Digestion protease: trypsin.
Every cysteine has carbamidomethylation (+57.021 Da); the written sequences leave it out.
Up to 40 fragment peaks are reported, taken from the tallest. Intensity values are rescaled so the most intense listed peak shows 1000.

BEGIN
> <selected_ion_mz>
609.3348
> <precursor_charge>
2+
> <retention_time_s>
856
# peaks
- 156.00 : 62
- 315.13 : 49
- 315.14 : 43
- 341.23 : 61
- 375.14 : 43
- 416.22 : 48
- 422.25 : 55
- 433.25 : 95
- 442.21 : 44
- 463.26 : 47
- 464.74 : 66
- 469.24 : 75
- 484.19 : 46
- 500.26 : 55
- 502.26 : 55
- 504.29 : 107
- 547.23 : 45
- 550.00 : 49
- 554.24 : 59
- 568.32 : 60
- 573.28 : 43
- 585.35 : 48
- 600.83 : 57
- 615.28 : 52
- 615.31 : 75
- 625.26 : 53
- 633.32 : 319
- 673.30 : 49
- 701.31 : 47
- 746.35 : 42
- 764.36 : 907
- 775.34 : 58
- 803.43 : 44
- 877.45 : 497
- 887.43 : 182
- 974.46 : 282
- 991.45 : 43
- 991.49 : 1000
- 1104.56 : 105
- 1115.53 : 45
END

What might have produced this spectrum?
  LLNLMEANTAK | confident

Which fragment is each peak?
m/z 433.25: y4
m/z 633.32: y6 +EA
m/z 764.36: y7 +M
m/z 877.45: y8 +L
m/z 991.49: y9 +N
m/z 1104.56: y10 +L
m/z 585.35: b5
m/z 416.22: y4-NH3
m/z 615.31: y6-H2O
m/z 746.35: y7-H2O
m/z 974.46: y9-NH3
m/z 568.32: b5-NH3
m/z 315.13: int EAN

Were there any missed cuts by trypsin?
The peptide contains none.

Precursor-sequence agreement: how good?
The deviation from the calculated m/z of 609.3316 is +5.3 ppm.

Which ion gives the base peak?
Ion y9 is the peak at m/z 991.49: the last 9 residues (NLMEANTAK), charge 1+.

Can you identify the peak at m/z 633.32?
The peak at m/z 633.32 belongs to y6, i.e. the last 6 residues (EANTAK), charge 1+.